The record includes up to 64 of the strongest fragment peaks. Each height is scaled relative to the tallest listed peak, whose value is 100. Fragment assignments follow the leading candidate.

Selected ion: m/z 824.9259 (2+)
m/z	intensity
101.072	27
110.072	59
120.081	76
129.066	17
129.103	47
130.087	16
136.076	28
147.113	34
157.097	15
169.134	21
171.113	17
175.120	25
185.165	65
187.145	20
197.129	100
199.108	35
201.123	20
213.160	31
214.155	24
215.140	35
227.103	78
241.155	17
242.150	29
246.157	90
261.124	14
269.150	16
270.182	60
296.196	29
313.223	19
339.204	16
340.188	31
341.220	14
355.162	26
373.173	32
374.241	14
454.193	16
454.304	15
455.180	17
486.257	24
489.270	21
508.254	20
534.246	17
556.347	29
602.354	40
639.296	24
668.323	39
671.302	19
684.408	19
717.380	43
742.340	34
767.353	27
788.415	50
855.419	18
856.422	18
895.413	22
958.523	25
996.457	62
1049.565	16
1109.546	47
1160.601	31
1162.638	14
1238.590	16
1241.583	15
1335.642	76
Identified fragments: 197.13 (b2-18) | 246.16 (y2) | 120.08 (immonium F) | 1335.64 (y11) | 996.46 (y8) | 1109.55 (y9) | 668.32 (y11(2+)) | 215.14 (b2) | 340.19 (int. PEL) | 296.20 (b3-18) | 767.35 (y6) | 101.07 (immonium Q) | 175.12 (y1) | 639.30 (y5) | 895.41 (y7) | 187.15 (a2) | 508.25 (y4) | 1238.59 (y10)
Matches: {"LTVPELTQQMFDAR": "almost certain, 99%"}
Mods: none
Error: +5.0 ppm
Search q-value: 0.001
Protein: Tubulin beta-6 chain (TUBB6, Q9BUF5)
Residues: 284-297
Measured neutral mass: 1647.837 Da
Termini: one end was not made by the enzyme

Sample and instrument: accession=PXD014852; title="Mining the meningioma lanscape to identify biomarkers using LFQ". Sample from Homo sapiens. The proteins underwent trypsin digestion. Fragment spectra were generated by HCD and measured on Q Exactive.